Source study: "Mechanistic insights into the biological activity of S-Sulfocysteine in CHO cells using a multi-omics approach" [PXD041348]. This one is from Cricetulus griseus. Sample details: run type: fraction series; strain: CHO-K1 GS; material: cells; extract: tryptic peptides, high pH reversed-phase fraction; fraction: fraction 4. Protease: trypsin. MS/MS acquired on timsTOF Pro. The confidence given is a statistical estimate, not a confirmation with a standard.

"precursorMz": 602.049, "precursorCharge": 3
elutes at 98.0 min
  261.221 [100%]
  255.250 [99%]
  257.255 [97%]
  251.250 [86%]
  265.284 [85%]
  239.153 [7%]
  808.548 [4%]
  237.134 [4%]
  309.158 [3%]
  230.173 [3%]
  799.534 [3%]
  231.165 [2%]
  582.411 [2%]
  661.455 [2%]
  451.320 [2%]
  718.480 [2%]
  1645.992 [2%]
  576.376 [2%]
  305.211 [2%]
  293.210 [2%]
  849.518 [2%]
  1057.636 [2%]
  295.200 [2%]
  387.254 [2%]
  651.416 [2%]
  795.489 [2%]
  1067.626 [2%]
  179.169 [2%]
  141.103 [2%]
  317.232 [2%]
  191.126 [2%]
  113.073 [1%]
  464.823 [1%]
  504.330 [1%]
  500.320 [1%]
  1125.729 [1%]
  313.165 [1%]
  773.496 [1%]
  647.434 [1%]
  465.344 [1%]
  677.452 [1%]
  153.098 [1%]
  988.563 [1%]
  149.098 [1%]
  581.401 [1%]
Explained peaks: 451.320 (y1 +K[TMTpro]), 661.455 (y3 +PL), 718.480 (y4 +G), 849.518 (y5 +M), 1067.626 (y7 +AF), 808.548 (b2 +[TMTpro]-K[TMTpro]A)
ID: [TMTpro]-K[TMTpro]AFMGPLK[TMTpro] 90%
Modified residues: a TMTpro tag on the N-terminus, a TMTpro tag on K1 and a TMTpro tag on K8
Elemental formula: C66[13C]21H145N13[15N]6O18S
Calculated monoisotopic mass: 1803.1262 Da
Share of listed intensity explained: 3%
Species: Cricetulus griseus
Measured neutral mass: 1803.125 Da
Order not shown by the fragments: P6-L7